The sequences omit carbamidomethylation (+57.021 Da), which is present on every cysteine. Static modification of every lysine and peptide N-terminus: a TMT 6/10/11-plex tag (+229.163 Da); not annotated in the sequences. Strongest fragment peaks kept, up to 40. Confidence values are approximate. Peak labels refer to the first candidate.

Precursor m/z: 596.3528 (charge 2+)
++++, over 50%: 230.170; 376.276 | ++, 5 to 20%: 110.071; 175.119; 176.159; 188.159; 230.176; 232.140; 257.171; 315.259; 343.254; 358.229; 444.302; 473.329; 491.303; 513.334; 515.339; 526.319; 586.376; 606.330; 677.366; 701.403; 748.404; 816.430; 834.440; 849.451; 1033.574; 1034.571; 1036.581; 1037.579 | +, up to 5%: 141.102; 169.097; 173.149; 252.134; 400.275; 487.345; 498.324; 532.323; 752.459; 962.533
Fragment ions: y1 +K (376.276), y2 +D (491.303), y3 +D (606.330), y4 +A (677.366), y5 +A (748.404), y6 +T (849.451), b1 +L (343.254), b2 +T (444.302), b3 +A (515.339), b4 +A (586.376), b5 +D (701.403), b6 +D (816.430), a1 (315.259), a3 (487.345), whole tag (230.170)
Candidate: LTAADDK
Confidence: 99%
Formula: C46[13C]8H92N10[15N]2O17
Calculated monoisotopic mass: 1190.6912 Da
Mass error: -0.2 ppm
Intensity explained: 63%
Bond coverage: 6 of 6
Measured neutral mass: 1190.691 Da

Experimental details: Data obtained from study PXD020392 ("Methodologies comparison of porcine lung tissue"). Biological source: Sus scrofa domesticus. Sample conditions: material: lung tissue; tmt mix: control and hydrogen sulfide inhalation lung samples; fraction: fraction 4. Protease used: trypsin. Acquired on Orbitrap Fusion Lumos with HCD.